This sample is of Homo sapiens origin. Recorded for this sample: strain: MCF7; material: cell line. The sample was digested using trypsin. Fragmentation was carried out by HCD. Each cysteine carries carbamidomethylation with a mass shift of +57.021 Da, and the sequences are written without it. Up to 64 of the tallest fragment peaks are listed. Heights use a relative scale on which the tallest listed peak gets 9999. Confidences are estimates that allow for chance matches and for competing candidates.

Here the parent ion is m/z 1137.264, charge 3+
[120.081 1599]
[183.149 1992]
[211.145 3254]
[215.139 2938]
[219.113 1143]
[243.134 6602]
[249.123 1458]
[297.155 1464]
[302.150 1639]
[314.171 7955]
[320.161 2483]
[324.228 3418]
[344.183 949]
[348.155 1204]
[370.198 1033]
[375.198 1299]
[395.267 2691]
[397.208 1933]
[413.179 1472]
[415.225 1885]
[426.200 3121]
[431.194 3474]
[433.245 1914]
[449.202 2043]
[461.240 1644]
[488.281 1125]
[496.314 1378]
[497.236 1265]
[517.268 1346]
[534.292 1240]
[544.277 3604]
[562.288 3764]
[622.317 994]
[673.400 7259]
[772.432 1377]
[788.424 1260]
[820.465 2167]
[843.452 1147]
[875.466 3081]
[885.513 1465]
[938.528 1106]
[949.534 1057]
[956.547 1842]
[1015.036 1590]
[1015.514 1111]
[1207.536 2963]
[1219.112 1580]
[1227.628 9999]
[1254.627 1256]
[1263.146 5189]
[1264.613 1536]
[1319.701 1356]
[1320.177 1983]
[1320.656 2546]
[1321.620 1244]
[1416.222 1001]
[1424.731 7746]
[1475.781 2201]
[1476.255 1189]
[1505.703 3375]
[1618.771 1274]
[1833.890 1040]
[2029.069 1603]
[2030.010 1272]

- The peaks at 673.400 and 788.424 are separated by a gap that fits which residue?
  Spacing 115.024 -> asparagine (N) with deamidation, residue mass 115.027.

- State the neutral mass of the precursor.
  3408.770 Da, where the mass equals 3 times (m/z − 1.00728).

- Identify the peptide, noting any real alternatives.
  {"IEAFTPLLAPAQEPVTLLGQIGCDSN[Deamidated]GKLNNK": "very high, 99%"}

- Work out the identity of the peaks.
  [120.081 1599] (immonium F)
[183.149 1992] (int PL-CO)
[211.145 3254] (int PL)
[215.139 2938] (a2)
[219.113 1143] (int AF)
[243.134 6602] (b2)
[249.123 1458] (int FT)
[297.155 1464] (int PAQ)
[302.150 1639] (int AFT-H2O)
[314.171 7955] (b3)
[320.161 2483] (int AFT)
[324.228 3418] (int PLL)
[344.183 949] (?)
[348.155 1204] (int EAF)
[370.198 1033] (?)
[375.198 1299] (y3)
[395.267 2691] (int PLLA)
[397.208 1933] (?)
[413.179 1472] (?)
[415.225 1885] (?)
[426.200 3121] (int PAQE)
[431.194 3474] (?)
[433.245 1914] (a4)
[449.202 2043] (int EAFT)
[461.240 1644] (b4)
[488.281 1125] (y4)
[496.314 1378] (?)
[497.236 1265] (?)
[517.268 1346] (?)
[534.292 1240] (a5)
[544.277 3604] (b5-H2O)
[562.288 3764] (b5)
[622.317 994] (int PAQEPV)
[673.400 7259] (y6)
[772.432 1377] (b7)
[788.424 1260] (y7)
[820.465 2167] (?)
[843.452 1147] (?)
[875.466 3081] (y8)
[885.513 1465] (b8)
[938.528 1106] (b9-H2O)
[949.534 1057] (?)
[956.547 1842] (b9)
[1015.036 1590] (y19++)
[1015.514 1111] (?)
[1207.536 2963] (y11)
[1219.112 1580] (y23-NH3++)
[1227.628 9999] (y23++)
[1254.627 1256] (y24-NH3++)
[1263.146 5189] (y24++)
[1264.613 1536] (?)
[1319.701 1356] (y25++)
[1320.177 1983] (?)
[1320.656 2546] (?)
[1321.620 1244] (?)
[1416.222 1001] (y27-NH3++)
[1424.731 7746] (y27++)
[1475.781 2201] (?)
[1476.255 1189] (?)
[1505.703 3375] (y14)
[1618.771 1274] (y15)
[1833.890 1040] (?)
[2029.069 1603] (y19)
[2030.010 1272] (?)

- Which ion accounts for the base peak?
  mz=1227.628; ion=y23++; description=the last 23 residues (PAQEPVTLLGQIGCDSNGKLNNK), charge 2+

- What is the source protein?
  DNA polymerase alpha subunit B (POLA2, Q14181), residues 237 to 268.

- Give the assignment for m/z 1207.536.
  The peak at m/z 1207.536 belongs to y11, i.e. the last 11 residues (GCDSNGKLNNK), charge 1+.